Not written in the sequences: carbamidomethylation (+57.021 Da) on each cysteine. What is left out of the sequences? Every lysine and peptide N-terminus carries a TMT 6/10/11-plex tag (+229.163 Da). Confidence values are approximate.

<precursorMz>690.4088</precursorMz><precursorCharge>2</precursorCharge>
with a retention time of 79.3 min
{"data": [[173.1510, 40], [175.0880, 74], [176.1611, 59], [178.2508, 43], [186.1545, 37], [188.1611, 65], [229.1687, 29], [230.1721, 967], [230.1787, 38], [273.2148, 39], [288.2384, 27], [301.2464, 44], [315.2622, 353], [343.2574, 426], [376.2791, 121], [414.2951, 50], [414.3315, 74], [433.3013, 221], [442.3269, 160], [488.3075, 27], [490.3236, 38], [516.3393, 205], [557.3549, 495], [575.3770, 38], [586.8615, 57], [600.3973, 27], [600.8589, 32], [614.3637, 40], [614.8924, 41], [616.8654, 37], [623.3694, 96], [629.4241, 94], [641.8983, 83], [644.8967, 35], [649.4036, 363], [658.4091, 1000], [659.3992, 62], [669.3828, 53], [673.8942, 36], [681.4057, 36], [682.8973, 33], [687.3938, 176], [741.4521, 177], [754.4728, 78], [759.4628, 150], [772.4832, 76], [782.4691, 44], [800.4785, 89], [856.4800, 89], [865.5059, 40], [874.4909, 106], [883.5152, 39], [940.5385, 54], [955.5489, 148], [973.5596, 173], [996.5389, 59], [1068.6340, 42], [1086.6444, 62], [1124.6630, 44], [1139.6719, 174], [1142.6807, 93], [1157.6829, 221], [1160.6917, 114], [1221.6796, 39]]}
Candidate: IVDNLM[+31.9898]GK, probability 90%
Mods: dioxidation on M6
Monoisotopic mass: 1378.7896 Da
Error: +9.8 ppm
Intensity explained: 35%
Cleavages seen: 5 of 7
Fragment assignments: 230.1721 is intact tag; 315.2622 is a1+; 343.2574 is b1+; 376.2791 is y1+; 414.3315 is a2+; 433.3013 is y2+; 442.3269 is b2+; 557.3549 is b3+; 681.4057 is prec-H2O++

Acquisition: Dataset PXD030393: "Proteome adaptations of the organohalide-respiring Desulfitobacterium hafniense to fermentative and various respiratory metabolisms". The biological source of the sample is Desulfitobacterium hafniense DCB-2. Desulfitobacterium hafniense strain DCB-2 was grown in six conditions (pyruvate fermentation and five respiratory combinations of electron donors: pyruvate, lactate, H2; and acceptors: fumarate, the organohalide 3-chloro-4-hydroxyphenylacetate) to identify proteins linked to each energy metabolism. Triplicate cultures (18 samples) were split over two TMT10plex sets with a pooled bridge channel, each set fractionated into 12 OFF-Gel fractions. Cleavage enzyme: trypsin. For these measurements the instrument was Orbitrap Fusion Lumos and fragmentation was done by HCD.